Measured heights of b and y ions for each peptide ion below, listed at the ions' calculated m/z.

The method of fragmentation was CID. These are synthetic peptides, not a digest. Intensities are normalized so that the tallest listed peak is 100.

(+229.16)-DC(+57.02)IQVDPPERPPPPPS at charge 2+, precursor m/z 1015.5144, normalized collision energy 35
345.197 1 b1
397.208 1 y4
505.228 1 b2
591.314 2 y6
618.312 2 b3
746.370 5 b4
747.415 3 y7
817.414 1 b12^2
845.439 4 b5
865.940 1 b13^2
876.457 2 y8
914.467 1 b14^2
960.466 100 b6
962.993 5 b15^2
973.510 2 y9
1070.563 97 y10
1185.590 2 y11
1439.715 3 b10

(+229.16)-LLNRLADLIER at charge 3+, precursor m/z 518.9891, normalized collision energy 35
175.119 11 y1
304.162 2 y2
343.254 8 b1
417.246 6 y3
420.287 3 b5^2
456.338 21 b2
493.293 2 y8^2
530.330 57 y4
550.315 1 y9^2
569.861 22 b8^2
570.381 15 b3
606.857 4 y10^2
626.403 23 b9^2
645.357 12 y5
690.924 100 b10^2
716.394 12 y6
829.478 10 y7
1138.715 1 b8

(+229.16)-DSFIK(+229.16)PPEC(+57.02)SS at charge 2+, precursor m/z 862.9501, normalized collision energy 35
345.197 10 b1
353.113 1 y3
432.229 6 b2
525.323 23 b5^2
573.850 5 b6^2
579.298 24 b3
676.261 100 y6
686.897 37 b8^2
692.382 20 b4
766.913 20 b9^2
810.429 19 b10^2
1033.519 26 y7
1049.640 91 b5
1146.692 8 b6
1293.671 3 y9
1380.703 8 y10

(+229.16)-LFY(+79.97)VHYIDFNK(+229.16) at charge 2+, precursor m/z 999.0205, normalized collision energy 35
343.254 13 b1
376.276 13 y1
485.243 1 b5^2
490.323 30 b2
583.314 1 y7^2
637.387 100 y3
680.831 2 b8^2
733.352 33 b3
752.414 60 y4
754.363 3 y9^2
811.386 9 b10^2
827.897 6 y10^2
832.421 36 b4
865.498 39 y5
969.480 36 b5
1028.561 44 y6
1132.543 31 b6
1165.620 61 y7
1245.627 27 b7
1264.689 19 y8
1360.654 74 b8
1507.722 11 y9
1621.765 7 b10
1654.787 14 y10

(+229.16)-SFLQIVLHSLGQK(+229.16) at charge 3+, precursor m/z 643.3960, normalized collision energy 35
317.202 3 b1
376.276 30 y1
381.240 3 y5^2
449.769 48 y6^2
464.271 8 b2
504.334 18 y2
506.311 15 y7^2
555.845 10 y8^2
561.356 100 y3
577.355 13 b3
584.358 78 b8^2
612.387 50 y9^2
627.874 75 b9^2
674.440 58 y4
676.417 22 y10^2
684.416 28 b10^2
705.413 17 b4
712.927 32 b11^2
732.959 3 y11^2
761.472 65 y5
776.956 18 b12^2
806.493 2 y12^2
818.497 23 b5
898.531 23 y6
917.566 23 b6
1011.615 10 y7
1030.650 37 b7
1110.683 2 y8

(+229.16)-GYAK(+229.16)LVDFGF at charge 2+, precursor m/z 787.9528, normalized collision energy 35
450.255 1 b2
496.321 8 b5^2
521.292 1 b3
545.855 10 b6^2
603.368 100 b7^2
676.903 13 b8^2
705.413 12 b9^2
878.550 1 b4
991.634 1 b5
1054.613 2 y7
1090.703 1 b6
1125.651 2 y8

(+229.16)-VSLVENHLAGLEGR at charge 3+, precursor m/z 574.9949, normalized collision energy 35
232.140 13 y2
329.239 1 b1
361.183 3 y3
416.271 1 b2
426.738 9 y8^2
474.267 4 y4
483.759 9 y9^2
504.787 60 b7^2
529.355 6 b3
531.289 34 y5
548.281 3 y10^2
561.329 40 b8^2
596.848 27 b9^2
597.815 3 y11^2
602.326 100 y6
625.359 12 b10^2
628.423 12 b4
681.901 4 b11^2
697.873 2 y13^2
715.410 44 y7
746.422 31 b12^2
757.466 23 b5
774.933 6 b13^2
852.469 3 y8
871.509 39 b6
966.512 2 y9
1008.568 2 b7

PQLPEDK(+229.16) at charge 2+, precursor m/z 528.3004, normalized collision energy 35
226.119 34 b2
339.203 44 b3
359.203 7 y4^2
376.276 20 y1
415.745 19 y5^2
436.255 3 b4
479.774 4 y6^2
491.303 8 y2
565.298 3 b5
620.345 4 y3
680.325 6 b6
717.398 100 y4
830.482 23 y5

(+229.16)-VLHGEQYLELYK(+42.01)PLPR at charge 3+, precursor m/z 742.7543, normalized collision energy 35
272.172 4 y2
318.705 1 b4^2
326.711 1 y5^2
383.226 3 b5^2
385.256 1 y3
408.242 2 y6^2
442.323 2 b2
447.256 26 b6^2
464.784 3 y7^2
482.309 74 y4
528.787 37 b7^2
529.306 20 y8^2
579.382 6 b3
585.848 33 y9^2
636.403 3 b4
649.851 100 b9^2
652.414 31 y5
706.393 87 b10^2
731.409 2 y11^2
765.446 4 b5
787.924 24 b11^2
815.477 45 y6
872.977 90 b12^2
892.970 1 y14^2
893.504 3 b6
921.504 2 b13^2
928.561 21 y7
978.046 13 b14^2
1026.572 2 b15^2
1056.568 3 b7
1057.604 24 y8
1169.652 1 b8
1170.688 9 y9
1298.694 2 b9
1333.751 2 y10
1411.778 1 b10
1574.842 1 b11

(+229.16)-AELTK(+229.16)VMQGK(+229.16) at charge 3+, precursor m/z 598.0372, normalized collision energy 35
301.207 11 b1
376.276 19 y1
430.250 33 b2
433.297 37 y2
501.323 77 b5^2
543.334 20 b3
550.858 100 b6^2
561.356 43 y3
574.865 19 y6^2
616.378 60 b7^2
625.389 33 y7^2
644.382 5 b4
680.407 46 b8^2
681.931 74 y8^2
692.396 63 y4
708.918 10 b9^2
746.452 23 y9^2
791.465 23 y5
1001.640 1 b5
1100.708 3 b6
1148.723 1 y6
1231.748 3 b7
1359.807 1 b8

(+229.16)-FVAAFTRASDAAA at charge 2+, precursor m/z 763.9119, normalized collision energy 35
377.239 10 b1
476.307 9 b2
511.803 5 b7^2
547.344 9 b3
590.837 3 b9^2
618.381 11 b4
648.351 100 b10^2
661.326 2 y7
683.869 11 b11^2
719.388 14 b12^2
765.450 3 b5
866.497 3 b6
909.442 5 y9
980.480 7 y10
1051.517 13 y11
1150.585 10 y12

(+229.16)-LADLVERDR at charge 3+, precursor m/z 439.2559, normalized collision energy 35
175.119 10 y1
223.627 4 y3^2
290.146 1 y2
343.254 1 b1
394.225 100 y6^2
414.291 1 b2
513.811 1 b7^2
529.318 49 b3
571.324 22 b8^2
642.402 6 b4
870.513 1 b6

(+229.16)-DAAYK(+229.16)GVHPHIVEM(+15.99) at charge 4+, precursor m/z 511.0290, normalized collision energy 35
166.053 3 y1
295.096 2 y2
434.252 5 b8^3
489.247 3 y8^2
532.811 2 b6^2
549.984 26 b11^3
582.345 4 b7^2
583.007 80 b12^3
626.021 100 b13^3
650.874 9 b8^2
741.360 1 y6